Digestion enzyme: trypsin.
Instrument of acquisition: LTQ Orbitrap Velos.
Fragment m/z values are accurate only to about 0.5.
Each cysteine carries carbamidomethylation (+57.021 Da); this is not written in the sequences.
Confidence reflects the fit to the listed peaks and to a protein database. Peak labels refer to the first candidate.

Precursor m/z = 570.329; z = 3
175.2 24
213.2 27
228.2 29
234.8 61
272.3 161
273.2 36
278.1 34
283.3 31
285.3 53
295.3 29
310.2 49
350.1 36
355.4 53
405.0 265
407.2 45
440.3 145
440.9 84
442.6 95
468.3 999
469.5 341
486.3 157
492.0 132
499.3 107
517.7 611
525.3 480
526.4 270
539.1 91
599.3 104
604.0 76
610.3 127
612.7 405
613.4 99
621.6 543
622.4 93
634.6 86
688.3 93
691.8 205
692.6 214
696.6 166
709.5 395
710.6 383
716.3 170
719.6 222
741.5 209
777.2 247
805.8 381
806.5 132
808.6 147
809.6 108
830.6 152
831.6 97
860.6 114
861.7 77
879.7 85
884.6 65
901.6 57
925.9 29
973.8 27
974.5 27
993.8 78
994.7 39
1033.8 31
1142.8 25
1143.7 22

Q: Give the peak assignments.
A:
- 175.2: y1
- 234.8: y4^2
- 272.3: y2
- 283.3: b3-18
- 285.3: y5^2
- 355.4: b7^2
- 405.0: b8^2
- 440.3: b9^2
- 468.3: y4
- 492.0: y9-18^2
- 610.3: b6
- 621.6: b12^2
- 709.5: b7
- 716.3: y6
- 719.6: b14^2
- 808.6: b8
- 830.6: y7
- 831.6: y7 13C
- 879.7: b9
- 884.6: y8-17
- 901.6: y8

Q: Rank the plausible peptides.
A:
  DGKPVLVVANFTPVPR (prob. 0.99)

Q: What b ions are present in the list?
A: b6, b7, b8, b9, b12 and b14.

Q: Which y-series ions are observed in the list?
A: y1, y2, y4, y5, y6, y7 and y8.

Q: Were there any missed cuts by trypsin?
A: No site was missed.